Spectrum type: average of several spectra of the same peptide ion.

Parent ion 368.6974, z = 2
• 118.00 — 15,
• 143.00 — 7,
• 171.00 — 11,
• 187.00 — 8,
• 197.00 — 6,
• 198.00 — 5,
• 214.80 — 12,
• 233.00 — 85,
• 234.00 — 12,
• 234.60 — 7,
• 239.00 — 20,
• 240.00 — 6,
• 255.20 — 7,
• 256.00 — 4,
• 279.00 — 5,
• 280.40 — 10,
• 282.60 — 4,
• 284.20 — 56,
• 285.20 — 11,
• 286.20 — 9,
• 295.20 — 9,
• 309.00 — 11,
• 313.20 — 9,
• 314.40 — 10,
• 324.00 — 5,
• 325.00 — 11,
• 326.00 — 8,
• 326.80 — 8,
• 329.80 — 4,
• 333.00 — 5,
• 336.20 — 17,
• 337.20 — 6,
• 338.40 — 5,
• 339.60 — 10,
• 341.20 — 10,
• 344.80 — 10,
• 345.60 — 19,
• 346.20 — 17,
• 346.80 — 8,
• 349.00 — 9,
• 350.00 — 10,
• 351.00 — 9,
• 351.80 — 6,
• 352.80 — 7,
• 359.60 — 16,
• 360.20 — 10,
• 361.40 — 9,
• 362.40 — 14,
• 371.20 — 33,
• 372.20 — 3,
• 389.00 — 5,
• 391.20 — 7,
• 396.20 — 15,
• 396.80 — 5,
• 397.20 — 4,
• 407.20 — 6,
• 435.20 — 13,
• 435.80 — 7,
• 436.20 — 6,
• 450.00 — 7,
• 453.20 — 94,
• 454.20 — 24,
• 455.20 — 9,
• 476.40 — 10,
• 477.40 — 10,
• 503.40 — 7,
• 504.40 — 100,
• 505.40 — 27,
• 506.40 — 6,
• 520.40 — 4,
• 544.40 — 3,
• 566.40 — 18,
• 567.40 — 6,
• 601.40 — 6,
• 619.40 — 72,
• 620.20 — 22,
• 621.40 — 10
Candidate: GLIGYDV, fairly confident
Modifications: none
Chemical formula: C34H53N7O11
Monoisotopic mass: 735.3803 Da
Explained intensity: 50%
Backbone bonds with an ion: 5 of 6
Stretches of unproven order: G1-L2
Marked peaks:
118.00	y1
233.00	y2
396.20	y3
453.20	y4
566.40	y5
171.00	b2
284.20	b3
341.20	b4
504.40	b5
619.40	b6
601.40	b6-H2O
359.60	p-H2O(2+)
454.20	y4 M+1
505.40	b5 M+1
567.40	y5 M+1

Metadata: This one is from Danio rerio. Fragmentation was done with CID. Low-resolution MS/MS; allow 0.5 m/z on fragment masses.